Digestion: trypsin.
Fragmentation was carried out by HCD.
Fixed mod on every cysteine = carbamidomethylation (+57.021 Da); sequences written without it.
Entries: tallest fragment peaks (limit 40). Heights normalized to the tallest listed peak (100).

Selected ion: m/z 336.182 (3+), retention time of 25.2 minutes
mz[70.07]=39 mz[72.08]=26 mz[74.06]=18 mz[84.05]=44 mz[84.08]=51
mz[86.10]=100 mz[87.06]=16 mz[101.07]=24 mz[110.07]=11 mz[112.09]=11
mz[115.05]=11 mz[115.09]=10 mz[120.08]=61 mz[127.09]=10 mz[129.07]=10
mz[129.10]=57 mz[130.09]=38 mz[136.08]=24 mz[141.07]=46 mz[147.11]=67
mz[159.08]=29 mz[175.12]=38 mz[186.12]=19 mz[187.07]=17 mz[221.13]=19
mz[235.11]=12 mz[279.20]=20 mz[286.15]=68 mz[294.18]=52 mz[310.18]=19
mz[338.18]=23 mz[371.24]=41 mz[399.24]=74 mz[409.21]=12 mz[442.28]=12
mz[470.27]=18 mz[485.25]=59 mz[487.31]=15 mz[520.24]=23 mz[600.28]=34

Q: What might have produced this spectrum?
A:
1. REIAQDFK	99%

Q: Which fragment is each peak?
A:
  74.06 y1(2+)
  84.05 imm. E-H2O
  84.08 imm. K-NH3
  86.10 imm. L/I
  101.07 imm. Q
  112.09 imm. R-NH3
  120.08 imm. F
  129.10 y1-H2O
  130.09 y1-NH3
  147.11 y1
  286.15 b2
  294.18 y2
  371.24 a3
  399.24 b3
  409.21 y3
  442.28 a4
  470.27 b4
  520.24 y4-NH3

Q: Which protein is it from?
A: Histone H3.3 (H3-3A, P84243), residues 73 to 80; number of other genes with the same peptide: 3.

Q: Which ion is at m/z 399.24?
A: The signal at m/z 399.24 is annotated b3: the first 3 residues (REI), charge 1+.